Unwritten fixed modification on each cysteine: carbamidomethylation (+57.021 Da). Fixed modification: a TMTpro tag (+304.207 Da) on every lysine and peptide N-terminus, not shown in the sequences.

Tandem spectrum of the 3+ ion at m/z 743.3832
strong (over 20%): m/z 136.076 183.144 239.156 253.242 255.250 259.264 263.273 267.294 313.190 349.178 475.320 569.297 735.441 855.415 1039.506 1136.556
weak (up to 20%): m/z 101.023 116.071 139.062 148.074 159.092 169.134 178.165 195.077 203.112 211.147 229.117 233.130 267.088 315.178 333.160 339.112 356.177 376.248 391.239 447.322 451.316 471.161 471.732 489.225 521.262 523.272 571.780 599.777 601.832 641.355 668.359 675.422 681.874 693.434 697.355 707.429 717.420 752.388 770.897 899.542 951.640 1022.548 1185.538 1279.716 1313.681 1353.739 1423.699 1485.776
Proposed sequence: AVPYLDEPPSPLCFYR
Match probability: 90%
Alternative assignments: nothing close
Elemental formula: C98[13C]7H155N21[15N]2O28S; Monoisotopic mass: 2227.1308 Da; Error: -1.4 ppm; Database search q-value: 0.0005; Residues the ladder does not order: P3-Y4, L5-E7, P11-R16
Labelled peaks:
m/z 136.08: immonium Y
m/z 376.25: b1
m/z 447.32: a2
m/z 471.73: y7²⁺
m/z 475.32: b2
m/z 717.42: b4-H2O
m/z 735.44: b4
m/z 855.42: y6
m/z 1039.51: y8
m/z 1136.56: y9

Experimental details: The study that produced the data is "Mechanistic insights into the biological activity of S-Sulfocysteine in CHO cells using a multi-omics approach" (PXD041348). The analysed material came from Cricetulus griseus. enzyme=trypsin. Which instrument? timsTOF Pro.